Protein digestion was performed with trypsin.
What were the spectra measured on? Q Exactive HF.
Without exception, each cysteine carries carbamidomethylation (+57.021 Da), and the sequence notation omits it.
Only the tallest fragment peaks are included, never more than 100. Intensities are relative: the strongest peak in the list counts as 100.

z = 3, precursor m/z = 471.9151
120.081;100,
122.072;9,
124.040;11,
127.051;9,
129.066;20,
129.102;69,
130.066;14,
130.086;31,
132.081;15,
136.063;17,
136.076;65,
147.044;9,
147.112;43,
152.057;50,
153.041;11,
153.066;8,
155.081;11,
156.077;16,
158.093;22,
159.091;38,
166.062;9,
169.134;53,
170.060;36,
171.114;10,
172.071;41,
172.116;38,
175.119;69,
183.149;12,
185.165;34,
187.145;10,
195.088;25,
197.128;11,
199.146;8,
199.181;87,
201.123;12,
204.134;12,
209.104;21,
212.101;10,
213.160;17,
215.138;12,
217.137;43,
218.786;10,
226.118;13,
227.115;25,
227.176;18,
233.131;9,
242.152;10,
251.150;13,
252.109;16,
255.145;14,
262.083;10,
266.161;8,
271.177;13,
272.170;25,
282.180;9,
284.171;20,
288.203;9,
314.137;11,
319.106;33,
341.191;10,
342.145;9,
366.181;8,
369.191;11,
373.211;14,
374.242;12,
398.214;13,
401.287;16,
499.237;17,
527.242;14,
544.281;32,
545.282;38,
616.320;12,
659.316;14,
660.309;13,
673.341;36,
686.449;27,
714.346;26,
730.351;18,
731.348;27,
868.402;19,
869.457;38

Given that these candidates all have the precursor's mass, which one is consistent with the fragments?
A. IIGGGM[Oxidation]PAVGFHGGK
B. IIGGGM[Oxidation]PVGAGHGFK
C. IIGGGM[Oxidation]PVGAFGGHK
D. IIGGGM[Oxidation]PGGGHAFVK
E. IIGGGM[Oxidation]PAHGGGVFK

Chosen: C (IIGGGM[Oxidation]PVGAFGGHK). The b and y ions that match come to 6 for A, 6 for B, 8 for C, 5 for D and 5 for E.

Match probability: 99%
Annotation: 120.08 (Imm-F), 129.10 (y_1-H2O), 130.09 (y_1-NH3), 147.11 (y_1), 172.07 (int. GGG), 199.18 (a_2), 227.18 (b_2), 252.11 (int. GGH), 262.08 (int. GGM[Oxidation]), 266.16 (y_2-H2O), 284.17 (y_2), 319.11 (int. GGGM[Oxidation]), 341.19 (y_3), 398.21 (y_4), 616.32 (y_6), 673.34 (y_7), 869.46 (b_10)